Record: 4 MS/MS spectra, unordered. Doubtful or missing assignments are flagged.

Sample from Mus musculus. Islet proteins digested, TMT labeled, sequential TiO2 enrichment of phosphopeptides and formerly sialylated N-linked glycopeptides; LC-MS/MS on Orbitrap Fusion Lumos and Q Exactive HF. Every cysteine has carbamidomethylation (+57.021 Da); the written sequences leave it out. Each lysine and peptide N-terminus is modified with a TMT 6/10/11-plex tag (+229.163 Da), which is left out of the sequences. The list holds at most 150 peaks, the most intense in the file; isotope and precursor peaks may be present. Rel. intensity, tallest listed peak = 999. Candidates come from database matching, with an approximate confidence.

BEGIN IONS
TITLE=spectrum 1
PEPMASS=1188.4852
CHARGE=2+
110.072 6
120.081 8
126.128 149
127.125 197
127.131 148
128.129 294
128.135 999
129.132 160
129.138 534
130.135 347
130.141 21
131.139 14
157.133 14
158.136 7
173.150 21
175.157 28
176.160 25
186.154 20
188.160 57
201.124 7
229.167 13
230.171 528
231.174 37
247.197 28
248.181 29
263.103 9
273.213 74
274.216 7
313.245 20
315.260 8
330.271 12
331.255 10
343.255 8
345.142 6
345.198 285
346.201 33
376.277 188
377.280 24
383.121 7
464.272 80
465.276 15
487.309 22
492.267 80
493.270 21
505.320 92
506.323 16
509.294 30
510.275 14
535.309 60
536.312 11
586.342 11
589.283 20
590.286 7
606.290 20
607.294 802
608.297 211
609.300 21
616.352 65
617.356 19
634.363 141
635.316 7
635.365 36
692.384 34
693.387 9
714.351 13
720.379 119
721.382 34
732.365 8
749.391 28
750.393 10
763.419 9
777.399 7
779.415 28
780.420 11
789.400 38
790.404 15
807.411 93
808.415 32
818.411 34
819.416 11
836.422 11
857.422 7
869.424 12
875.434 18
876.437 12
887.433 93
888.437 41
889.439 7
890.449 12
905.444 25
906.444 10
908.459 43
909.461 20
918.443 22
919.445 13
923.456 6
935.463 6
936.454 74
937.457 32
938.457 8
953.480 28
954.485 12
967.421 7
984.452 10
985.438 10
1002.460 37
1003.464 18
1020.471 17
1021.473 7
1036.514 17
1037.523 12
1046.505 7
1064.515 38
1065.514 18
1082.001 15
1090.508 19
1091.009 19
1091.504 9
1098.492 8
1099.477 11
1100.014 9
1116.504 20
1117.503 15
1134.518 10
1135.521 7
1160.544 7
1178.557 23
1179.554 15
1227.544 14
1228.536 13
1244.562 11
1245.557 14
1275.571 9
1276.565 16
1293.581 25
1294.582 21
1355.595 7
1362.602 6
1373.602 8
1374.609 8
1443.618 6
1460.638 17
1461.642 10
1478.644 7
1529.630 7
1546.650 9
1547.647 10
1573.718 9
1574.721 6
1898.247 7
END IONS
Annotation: 376.277 = y1, 505.320 = y2, 634.363 = y3, 749.391 = y4, 345.198 = b1, 492.267 = b2, 607.294 = b3, 720.379 = b4, 807.411 = b5, 936.454 = b6, 1064.515 = b7, 1178.557 = b8, 1293.581 = b9, 487.309 = y2-H2O, 616.352 = y3-H2O, 732.365 = y4-NH3, 818.411 = y5-H3PO4, 589.283 = b3-H2O, 789.400 = b5-H2O, 918.443 = b6-H2O, 1046.505 = b7-H2O, 1160.544 = b8-H2O, 1275.571 = b9-H2O, 1276.565 = b9-NH3, 1362.602 = b10-H3PO4, 464.272 = a2, 692.384 = a4, 779.415 = a5, 908.459 = a6, 1036.514 = a7, 201.124 = internal-IS, 263.103 = internal-FD, 345.142 = internal-SEQ, 120.081 = imm(F), 230.171 = whole tag, 126.128 = reporter, 127.125 = reporter, 127.131 = reporter, 128.129 = reporter, 128.135 = reporter, 129.132 = reporter, 129.138 = reporter, 130.135 = reporter, 130.141 = reporter, 131.139 = reporter, 231.174 = whole tag isotope, 346.201 = b1 isotope, 377.280 = y1 isotope, 465.276 = a2 isotope, 493.270 = b2 isotope, 506.323 = y2 isotope, 590.286 = b3-H2O isotope, 608.297 = b3 isotope, 609.300 = b3 2nd isotope, 617.356 = y3-H2O isotope, 635.365 = y3 isotope, 693.387 = a4 isotope, 721.382 = b4 isotope, 750.393 = y4 isotope, 780.420 = a5 isotope, 790.404 = b5-H2O isotope, 808.415 = b5 isotope, 819.416 = y5-H3PO4 isotope, 909.461 = a6 isotope, 919.445 = b6-H2O isotope, 937.457 = b6 isotope, 938.457 = b6 2nd isotope, 1037.523 = a7 isotope, 1065.514 = b7 isotope, 1179.554 = b8 isotope, 1294.582 = b9 isotope
Sequence: DFDISEQNDS[+79.9663]S[+79.9663]DEEK (98%)

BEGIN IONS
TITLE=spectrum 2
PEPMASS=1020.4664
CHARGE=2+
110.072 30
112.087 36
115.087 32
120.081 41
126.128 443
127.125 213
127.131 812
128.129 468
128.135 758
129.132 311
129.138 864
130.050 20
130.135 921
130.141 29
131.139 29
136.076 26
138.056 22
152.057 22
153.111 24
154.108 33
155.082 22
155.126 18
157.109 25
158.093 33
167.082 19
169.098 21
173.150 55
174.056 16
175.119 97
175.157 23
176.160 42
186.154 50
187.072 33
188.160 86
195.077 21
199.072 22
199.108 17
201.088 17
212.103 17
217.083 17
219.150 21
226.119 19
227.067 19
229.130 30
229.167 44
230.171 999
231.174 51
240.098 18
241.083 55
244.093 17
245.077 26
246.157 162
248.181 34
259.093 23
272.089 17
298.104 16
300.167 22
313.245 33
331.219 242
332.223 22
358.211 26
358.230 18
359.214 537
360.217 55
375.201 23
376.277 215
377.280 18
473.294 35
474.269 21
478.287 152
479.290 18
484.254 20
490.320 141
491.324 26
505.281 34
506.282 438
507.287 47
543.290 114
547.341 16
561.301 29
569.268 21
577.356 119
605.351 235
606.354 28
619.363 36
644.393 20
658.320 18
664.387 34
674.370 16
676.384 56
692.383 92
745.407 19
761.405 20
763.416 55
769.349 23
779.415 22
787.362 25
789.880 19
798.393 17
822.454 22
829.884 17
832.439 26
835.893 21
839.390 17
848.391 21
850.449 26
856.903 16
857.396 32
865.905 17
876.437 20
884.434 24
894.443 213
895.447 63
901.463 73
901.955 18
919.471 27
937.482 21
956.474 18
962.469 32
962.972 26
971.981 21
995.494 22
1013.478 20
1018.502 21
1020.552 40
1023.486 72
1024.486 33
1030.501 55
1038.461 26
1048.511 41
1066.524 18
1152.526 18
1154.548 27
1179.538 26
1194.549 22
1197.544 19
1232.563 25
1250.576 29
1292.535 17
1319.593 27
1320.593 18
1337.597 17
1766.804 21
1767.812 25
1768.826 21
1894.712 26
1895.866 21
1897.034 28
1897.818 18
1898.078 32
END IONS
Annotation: 376.277 = y1, 490.320 = y2, 619.363 = y3, 676.384 = y4, 763.416 = y5, 850.449 = y6, 359.214 = b1, 506.282 = b2, 605.351 = b3, 692.383 = b4, 779.415 = b5, 894.443 = b6, 1023.486 = b7, 473.294 = y2-NH3, 745.407 = y5-H2O, 832.439 = y6-H2O, 919.471 = y7-H3PO4, 1048.511 = y8-H3PO4, 1250.576 = y10-H3PO4, 1337.597 = y11-H3PO4, 674.370 = b4-H2O, 761.405 = b5-H2O, 876.437 = b6-H2O, 1179.538 = b9-H3PO4, 331.219 = a1, 478.287 = a2, 577.356 = a3, 664.387 = a4, 995.494 = a7, 187.072 = internal-GE, 217.083 = internal-DE-CO, 227.067 = internal-DE-H2O, 244.093 = internal-EN, 245.077 = internal-DE, 120.081 = imm(F), 230.171 = whole tag, 126.128 = reporter, 127.125 = reporter, 127.131 = reporter, 128.129 = reporter, 128.135 = reporter, 129.132 = reporter, 129.138 = reporter, 130.135 = reporter, 130.141 = reporter, 131.139 = reporter, 231.174 = whole tag isotope, 332.223 = a1 isotope, 360.217 = b1 isotope, 377.280 = y1 isotope, 479.290 = a2 isotope, 491.324 = y2 isotope, 507.287 = b2 isotope, 606.354 = b3 isotope, 895.447 = b6 isotope, 1024.486 = b7 isotope
Sequence: EFVSSDES[+79.9663]SSGENK (80%); alternatively EFVSSDESS[+79.9663]SGENK (15%)

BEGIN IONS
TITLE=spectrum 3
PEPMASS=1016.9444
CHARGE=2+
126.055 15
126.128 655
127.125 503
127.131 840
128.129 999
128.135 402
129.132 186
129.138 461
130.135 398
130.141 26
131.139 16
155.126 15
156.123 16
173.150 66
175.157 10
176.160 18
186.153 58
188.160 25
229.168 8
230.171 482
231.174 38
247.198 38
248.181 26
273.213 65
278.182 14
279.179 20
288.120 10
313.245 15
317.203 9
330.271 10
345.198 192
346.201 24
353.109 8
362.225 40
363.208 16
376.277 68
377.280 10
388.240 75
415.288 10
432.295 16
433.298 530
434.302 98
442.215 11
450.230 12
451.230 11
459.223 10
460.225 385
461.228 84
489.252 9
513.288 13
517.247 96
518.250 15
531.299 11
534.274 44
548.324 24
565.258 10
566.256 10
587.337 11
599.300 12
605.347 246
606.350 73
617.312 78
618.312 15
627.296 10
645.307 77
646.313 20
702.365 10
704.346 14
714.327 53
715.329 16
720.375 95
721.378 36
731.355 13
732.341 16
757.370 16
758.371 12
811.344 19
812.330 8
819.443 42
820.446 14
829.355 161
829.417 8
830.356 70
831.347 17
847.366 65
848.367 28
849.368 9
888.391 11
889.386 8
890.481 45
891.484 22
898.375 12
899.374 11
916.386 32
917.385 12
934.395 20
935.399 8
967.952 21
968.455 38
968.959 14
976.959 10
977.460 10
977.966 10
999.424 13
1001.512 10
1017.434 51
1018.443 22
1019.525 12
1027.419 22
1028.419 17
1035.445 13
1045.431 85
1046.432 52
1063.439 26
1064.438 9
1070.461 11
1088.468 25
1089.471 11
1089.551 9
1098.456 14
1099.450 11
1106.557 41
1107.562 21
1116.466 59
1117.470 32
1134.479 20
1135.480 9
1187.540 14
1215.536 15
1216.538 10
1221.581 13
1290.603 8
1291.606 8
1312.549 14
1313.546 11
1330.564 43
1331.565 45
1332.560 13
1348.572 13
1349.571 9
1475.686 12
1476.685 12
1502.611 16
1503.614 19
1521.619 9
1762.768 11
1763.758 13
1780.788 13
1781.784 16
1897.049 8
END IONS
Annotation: 376.277 = y1, 433.298 = y2, 548.324 = y3, 605.347 = y4, 720.375 = y5, 819.443 = y6, 890.481 = y7, 1019.525 = y8, 1106.557 = y9, 1221.581 = y10, 345.198 = b1, 460.225 = b2, 517.247 = b3, 645.307 = b4, 415.288 = y2-H2O, 531.299 = y3-NH3, 587.337 = y4-H2O, 702.365 = y5-H2O, 1001.512 = y8-H2O, 1290.603 = y11-H3PO4, 1475.686 = y13-H3PO4, 442.215 = b2-H2O, 627.296 = b4-H2O, 714.327 = b5-H3PO4, 829.355 = b6-H3PO4, 916.386 = b7-H3PO4, 1045.431 = b8-H3PO4, 1116.466 = b9-H3PO4, 1215.536 = b10-H3PO4, 1330.564 = b11-H3PO4, 1502.611 = b13-H3PO4, 317.203 = a1, 489.252 = a3, 617.312 = a4, 967.952 = precursor-H3PO4²⁺, 288.120 = internal-SQ[+0.9840]A, 230.171 = whole tag, 126.128 = reporter, 127.125 = reporter, 127.131 = reporter, 128.129 = reporter, 128.135 = reporter, 129.132 = reporter, 129.138 = reporter, 130.135 = reporter, 130.141 = reporter, 131.139 = reporter, 231.174 = whole tag isotope, 346.201 = b1 isotope, 377.280 = y1 isotope, 434.302 = y2 isotope, 461.228 = b2 isotope, 518.250 = b3 isotope, 606.350 = y4 isotope, 618.312 = a4 isotope, 646.313 = b4 isotope, 715.329 = b5-H3PO4 isotope, 721.378 = y5 isotope, 820.446 = y6 isotope, 830.356 = b6-H3PO4 isotope, 831.347 = b6-H3PO4 2nd isotope, 891.484 = y7 isotope, 917.385 = b7-H3PO4 isotope, 968.455 = precursor-H3PO4²⁺ isotope, 968.959 = precursor-H3PO4²⁺ 2nd isotope, 1046.432 = b8-H3PO4 isotope, 1107.562 = y9 isotope, 1117.470 = b9-H3PO4 isotope, 1216.538 = b10-H3PO4 isotope, 1291.606 = y11-H3PO4 isotope, 1331.565 = b11-H3PO4 isotope, 1332.560 = b11-H3PO4 2nd isotope, 1476.685 = y13-H3PO4 isotope, 1503.614 = b13-H3PO4 isotope
Sequence: DDGQS[+79.9663]DSQ[+0.9840]AVDGDGK (70%); alternatively DDGQSDS[+79.9663]Q[+0.9840]AVDGDGK (25%)

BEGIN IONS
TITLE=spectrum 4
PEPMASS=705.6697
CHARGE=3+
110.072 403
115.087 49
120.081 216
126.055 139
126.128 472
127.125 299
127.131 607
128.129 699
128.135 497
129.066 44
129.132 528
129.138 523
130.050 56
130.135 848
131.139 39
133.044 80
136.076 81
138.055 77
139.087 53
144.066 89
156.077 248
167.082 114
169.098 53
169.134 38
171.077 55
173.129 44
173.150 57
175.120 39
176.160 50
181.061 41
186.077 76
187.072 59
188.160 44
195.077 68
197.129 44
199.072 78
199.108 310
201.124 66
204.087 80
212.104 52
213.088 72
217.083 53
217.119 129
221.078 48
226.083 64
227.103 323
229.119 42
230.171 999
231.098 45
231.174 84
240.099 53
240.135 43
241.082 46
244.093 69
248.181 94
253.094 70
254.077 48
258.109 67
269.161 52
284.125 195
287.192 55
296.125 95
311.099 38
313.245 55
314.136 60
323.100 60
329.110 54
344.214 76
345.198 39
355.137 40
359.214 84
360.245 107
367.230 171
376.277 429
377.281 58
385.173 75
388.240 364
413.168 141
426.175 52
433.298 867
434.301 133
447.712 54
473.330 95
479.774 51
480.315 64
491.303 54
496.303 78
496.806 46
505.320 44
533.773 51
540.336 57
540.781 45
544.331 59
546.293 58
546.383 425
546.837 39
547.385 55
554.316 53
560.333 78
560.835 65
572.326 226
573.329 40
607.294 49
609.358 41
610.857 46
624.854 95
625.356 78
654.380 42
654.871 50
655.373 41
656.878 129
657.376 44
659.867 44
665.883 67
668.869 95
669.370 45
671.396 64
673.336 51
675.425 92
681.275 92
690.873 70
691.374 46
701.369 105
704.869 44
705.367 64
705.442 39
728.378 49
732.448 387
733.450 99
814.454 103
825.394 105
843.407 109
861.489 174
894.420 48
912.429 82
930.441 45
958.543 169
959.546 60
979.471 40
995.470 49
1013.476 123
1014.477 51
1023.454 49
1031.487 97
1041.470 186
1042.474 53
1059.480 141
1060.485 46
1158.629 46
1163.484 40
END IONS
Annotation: 376.277 = y1, 433.298 = y2, 546.383 = y3, 675.425 = y4, 732.448 = y5, 861.489 = y6, 958.543 = y7, 479.774 = y7²⁺, 287.192 = b1, 388.240 = b2, 572.326 = b4, 554.316 = b4-H2O, 728.378 = b6-H3PO4, 843.407 = b7-H3PO4, 930.441 = b8-H3PO4, 1059.480 = b9-H3PO4, 360.245 = a2, 544.331 = a4, 284.125 = internal-PEG, 296.125 = internal-SEP-H2O, 314.136 = internal-SEP, 413.168 = internal-EPEG, 230.171 = whole tag, 126.128 = reporter, 127.125 = reporter, 127.131 = reporter, 128.129 = reporter, 128.135 = reporter, 129.132 = reporter, 129.138 = reporter, 130.135 = reporter, 131.139 = reporter, 231.174 = whole tag isotope, 377.281 = y1 isotope, 434.301 = y2 isotope, 547.385 = y3 isotope, 573.329 = b4 isotope, 733.450 = y5 isotope, 959.546 = y7 isotope, 1060.485 = b9-H3PO4 isotope
Sequence: GTPSS[+79.9663]SDSEPEGELGK (50%); alternatively GTPSSS[+79.9663]DSEPEGELGK (35%); alternatively GTPSSSDS[+79.9663]EPEGELGK (10%)